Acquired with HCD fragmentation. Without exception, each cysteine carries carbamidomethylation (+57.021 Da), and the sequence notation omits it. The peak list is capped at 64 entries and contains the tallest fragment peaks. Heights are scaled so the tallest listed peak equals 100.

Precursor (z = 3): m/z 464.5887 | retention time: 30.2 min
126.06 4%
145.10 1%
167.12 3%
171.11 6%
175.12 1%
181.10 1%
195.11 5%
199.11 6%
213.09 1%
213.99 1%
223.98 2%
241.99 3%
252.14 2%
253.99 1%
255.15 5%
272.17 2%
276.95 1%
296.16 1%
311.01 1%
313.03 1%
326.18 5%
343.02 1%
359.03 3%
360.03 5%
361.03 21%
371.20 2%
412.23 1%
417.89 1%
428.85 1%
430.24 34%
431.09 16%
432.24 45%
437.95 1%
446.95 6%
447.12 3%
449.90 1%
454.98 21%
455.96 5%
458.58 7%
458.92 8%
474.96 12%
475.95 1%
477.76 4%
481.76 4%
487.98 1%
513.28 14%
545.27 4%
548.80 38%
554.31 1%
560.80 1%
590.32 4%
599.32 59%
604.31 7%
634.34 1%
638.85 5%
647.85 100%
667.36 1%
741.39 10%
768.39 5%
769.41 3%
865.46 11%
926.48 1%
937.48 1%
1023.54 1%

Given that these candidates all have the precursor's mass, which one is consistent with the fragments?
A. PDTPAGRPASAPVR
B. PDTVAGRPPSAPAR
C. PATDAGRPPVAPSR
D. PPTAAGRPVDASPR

Result: D, PPTAAGRPVDASPR.

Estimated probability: 0.99
Peak identities: y1 +R 175.12, y2 +P 272.17, y4 +AS 430.24, y5 +D 545.27, y7 +PV 741.39, y7(2+) 371.20, y9(2+) +GR 477.76, y10(2+) +A 513.28, y11(2+) +A 548.80, y12(2+) +T 599.32, y13(2+) +P 647.85, y13(3+) 432.24, b2 +PP 195.11, b3 +T 296.16, b7(2+) 326.18, b10(2+) +PVD 481.76, b12(2+) +AS 560.80, y2-NH3 255.15, y4-H2O 412.23, y9-NH3 937.48, y12-H2O(2+) 590.32, y13-H2O(2+) 638.85, b7-NH3 634.34, a2 167.12, p-H2O(3+) 458.58, internal PT-CO 171.11, internal PT-H2O 181.10, internal PT 199.11, internal PTAAGR 554.31, p-H2O(3+) isotope 458.92